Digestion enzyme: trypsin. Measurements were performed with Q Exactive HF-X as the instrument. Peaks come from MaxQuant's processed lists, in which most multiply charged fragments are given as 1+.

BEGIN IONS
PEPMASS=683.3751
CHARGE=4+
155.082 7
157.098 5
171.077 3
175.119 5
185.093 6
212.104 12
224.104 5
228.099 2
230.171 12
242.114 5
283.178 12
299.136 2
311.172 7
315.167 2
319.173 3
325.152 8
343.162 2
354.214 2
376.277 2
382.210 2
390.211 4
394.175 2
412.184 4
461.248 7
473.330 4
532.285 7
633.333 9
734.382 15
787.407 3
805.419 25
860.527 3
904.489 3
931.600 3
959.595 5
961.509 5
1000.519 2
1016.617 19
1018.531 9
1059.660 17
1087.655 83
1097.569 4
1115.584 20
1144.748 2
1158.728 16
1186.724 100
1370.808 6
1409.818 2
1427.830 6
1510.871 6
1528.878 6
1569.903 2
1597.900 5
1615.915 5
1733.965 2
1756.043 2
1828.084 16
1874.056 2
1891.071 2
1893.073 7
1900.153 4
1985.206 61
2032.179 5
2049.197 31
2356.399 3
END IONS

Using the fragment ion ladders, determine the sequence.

Precursor neutral mass is 2729.471 Da (m/z 683.3751, charge state 4+).

y series (read from the C-terminus; start 19.018, water plus a proton):
y1 175.119: +156.101 = R
y3 319.173: +144.054 = tentatively G + S, order unknown
y4 390.211: +71.038 = A
y5 461.248: +71.037 = A
y6 532.285: +71.037 = A
y7 633.333: +101.048 = T
y8 734.382: +101.049 = T
y9 805.419: +71.037 = A
y10 904.489: +99.070 = V
y11 961.509: +57.020 = G
y12 1018.531: +57.022 = G
y13 1115.584: +97.053 = P
Last y ion to MH+: 1614.89 = unidentified residues

From the N-terminus, the b series, with one proton (1.007) as its origin:
b? 860.527: +859.520 = unidentified residues
b? 959.595: +99.068 = V
b? 1016.617: +57.022 = G
b? 1087.655: +71.038 = A
b? 1186.724: +99.069 = V
b? 1370.808: +184.084 = tentatively P + S, order unknown
b? 1427.830: +57.022 = G
b? 1528.878: +101.048 = T
b? 1615.915: +87.037 = S

From these steps alone: (859.520 Da)VGAV(184.084 Da)GTSPGGVATTAAA(144.054 Da)R.

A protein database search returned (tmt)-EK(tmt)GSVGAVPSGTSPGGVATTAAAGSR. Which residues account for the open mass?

859.520 = (tmt)-EK(tmt)GS (calculated 859.517)
184.084 = PS (calculated 184.085)
144.054 = GS (calculated 144.053)
Whole peptide: calculated 2729.471 Da, measured 2729.471.

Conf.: 0.99
Fragment ions: internal PG (155.082) | internal VG (157.098) | y1 (175.119) | internal PS (185.093) | internal PGG (212.104) | internal PSG-H2O (224.104) | cleaved tag (230.171) | internal PSG (242.114) | internal SPGG (299.136) | internal PGGV (311.172) | internal SVGA (315.167) | y3 (319.173) | internal PSGT (343.162) | internal PGGVA (382.210) | y4 (390.211) | y5 (461.248) | y6 (532.285) | y7 (633.333) | y8 (734.382) | y9-H2O (787.407) | y9 (805.419) | b4 (860.527) | y10 (904.489) | a5 (931.600) | b5 (959.595) | y11 (961.509) | y12-H2O (1000.519) | b6 (1016.617) | y12 (1018.531) | a7 (1059.660) | b7 (1087.655) | y13-H2O (1097.569) | y13 (1115.584) | a8 (1158.728) | b8 (1186.724) | b10 (1370.808) | b11-H2O (1409.818) | b11 (1427.830) | b12-H2O (1510.871) | b12 (1528.878) | b13-H2O (1597.900) | b13 (1615.915)